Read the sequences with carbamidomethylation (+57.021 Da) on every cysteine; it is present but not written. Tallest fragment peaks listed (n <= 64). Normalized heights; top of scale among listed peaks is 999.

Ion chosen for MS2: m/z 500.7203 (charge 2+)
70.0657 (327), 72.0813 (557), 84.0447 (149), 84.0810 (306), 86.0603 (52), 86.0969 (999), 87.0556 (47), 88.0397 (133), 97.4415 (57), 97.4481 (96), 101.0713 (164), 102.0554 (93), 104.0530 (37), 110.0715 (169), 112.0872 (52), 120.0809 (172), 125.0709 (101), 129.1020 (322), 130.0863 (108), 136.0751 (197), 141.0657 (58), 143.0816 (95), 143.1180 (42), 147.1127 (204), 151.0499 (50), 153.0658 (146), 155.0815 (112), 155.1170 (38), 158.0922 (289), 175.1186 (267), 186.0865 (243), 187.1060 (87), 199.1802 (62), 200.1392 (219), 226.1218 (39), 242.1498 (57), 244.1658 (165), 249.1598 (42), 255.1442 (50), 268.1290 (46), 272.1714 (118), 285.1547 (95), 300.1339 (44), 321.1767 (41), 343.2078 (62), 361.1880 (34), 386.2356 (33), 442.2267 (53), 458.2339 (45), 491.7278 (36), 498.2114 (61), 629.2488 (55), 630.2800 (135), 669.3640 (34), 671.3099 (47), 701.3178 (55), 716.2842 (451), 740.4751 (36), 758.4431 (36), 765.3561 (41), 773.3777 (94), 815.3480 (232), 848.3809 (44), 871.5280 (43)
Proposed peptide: NAVSMYCR - 99%
Chemical formula: C40H65N13O13S2 | Calculated monoisotopic mass: 999.4266 Da | Cleavages seen: 5 of 7 | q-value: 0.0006 | From protein: Protein FAM91A1 (Fam91a1, Q3UVG3) | Location: 284-291 | Neutral mass: 999.426 Da
What each peak is: 72.08: imm V, 87.06: a1, 104.05: imm M, 112.09: imm R-17, 136.08: imm Y, 158.09: a2, 175.12: y1, 186.09: b2, 268.13: b3-17, 285.15: b3, 498.21: y3, 629.25: y4, 716.28: y5, 815.35: y6

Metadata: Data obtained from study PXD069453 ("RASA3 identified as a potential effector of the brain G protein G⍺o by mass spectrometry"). The analysed material came from Mus musculus. Digestion protease: trypsin. Mass spectrometer: Q Exactive Plus. Fragmentation method: HCD.